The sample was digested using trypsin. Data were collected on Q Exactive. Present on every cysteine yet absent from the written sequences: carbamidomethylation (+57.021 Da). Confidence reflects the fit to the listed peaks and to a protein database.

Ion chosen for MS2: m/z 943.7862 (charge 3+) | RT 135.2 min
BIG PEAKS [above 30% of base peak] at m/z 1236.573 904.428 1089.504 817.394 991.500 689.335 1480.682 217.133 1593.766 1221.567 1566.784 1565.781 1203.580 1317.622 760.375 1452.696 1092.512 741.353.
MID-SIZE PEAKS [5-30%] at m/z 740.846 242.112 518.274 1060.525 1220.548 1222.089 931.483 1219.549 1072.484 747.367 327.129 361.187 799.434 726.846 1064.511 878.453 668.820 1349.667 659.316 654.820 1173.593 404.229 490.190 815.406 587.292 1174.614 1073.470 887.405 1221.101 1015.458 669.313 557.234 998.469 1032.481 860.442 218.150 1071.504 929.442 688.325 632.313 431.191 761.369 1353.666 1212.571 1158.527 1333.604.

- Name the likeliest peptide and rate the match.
  #1 SGPFGELFRPDNYIFGQSGAGNNWAK, 99%

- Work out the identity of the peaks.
  218.150  y2
242.112  b3
327.129  int. PDN
404.229  y3
431.191  int. PFGE
490.190  int. PDNY
518.274  y4
557.234  b6-H2O
632.313  y5
659.316  b12++
688.325  b7
689.335  y6
740.846  b13++
741.353  b13++ isotope
760.375  y7
817.394  y8
887.405  y9-NH3
904.428  y9
991.500  b9
998.469  b18-NH3++
1015.458  y10-NH3
1032.481  y10
1071.504  y19++
1072.484  y11-NH3
1089.504  y11
1203.580  b11
1212.571  y22-NH3++
1219.549  y12-NH3
1220.548  y12-NH3 isotope
1236.573  y12
1317.622  b12
1333.604  b25-NH3++
1349.667  y13
1452.696  a13
1480.682  b13
1565.781  a14
1566.784  a14 isotope
1593.766  b14

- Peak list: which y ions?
  y2, y3, y4, y5, y6, y7, y8, y9, y10, y11, y12, y13 and y19.

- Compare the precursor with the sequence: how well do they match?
  Referenced to the computed m/z of 943.7842, the error is +2.2 ppm.

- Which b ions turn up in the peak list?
  b3, b7, b9, b11, b12, b13 and b14.